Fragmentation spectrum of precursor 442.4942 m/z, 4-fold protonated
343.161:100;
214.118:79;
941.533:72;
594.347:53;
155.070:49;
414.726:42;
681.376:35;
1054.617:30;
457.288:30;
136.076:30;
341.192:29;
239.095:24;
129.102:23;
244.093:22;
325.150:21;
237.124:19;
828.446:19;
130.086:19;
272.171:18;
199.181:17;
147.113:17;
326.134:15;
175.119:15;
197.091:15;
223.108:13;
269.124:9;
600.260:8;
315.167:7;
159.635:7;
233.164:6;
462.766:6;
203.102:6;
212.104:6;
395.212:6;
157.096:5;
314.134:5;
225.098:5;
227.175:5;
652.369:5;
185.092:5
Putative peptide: TTEPNGLILFSHGKPR
Assignment confidence: 99%
PTMs: none | Intensity explained: 46% | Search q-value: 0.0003 | Protein's organism: Homo sapiens
What each peak is: y1 = 175.119 | b2-H2O = 185.092 | internal-LI-CO = 199.181 | b2 = 203.102 | internal-PN = 212.104 | internal-SH = 225.098 | internal-LI = 227.175 | internal-PNG = 269.124 | y2 = 272.171 | b3-H2O = 314.134 | y6++ = 341.192 | y7++ = 414.726 | y4 = 457.288 | y5 = 594.347 | b6 = 600.260 | y6 = 681.376 | y7 = 828.446 | y8 = 941.533 | y9 = 1054.617

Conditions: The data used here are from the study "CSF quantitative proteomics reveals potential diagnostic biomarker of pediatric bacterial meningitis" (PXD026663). The sample material stems from Homo sapiens. Conditions of this sample: material: cerebrospinal fluid. Protease: trypsin. Measurements were performed with Q Exactive as the instrument. The peak lists were processed by MaxQuant, which moves fragments of known charge to their 1+ m/z.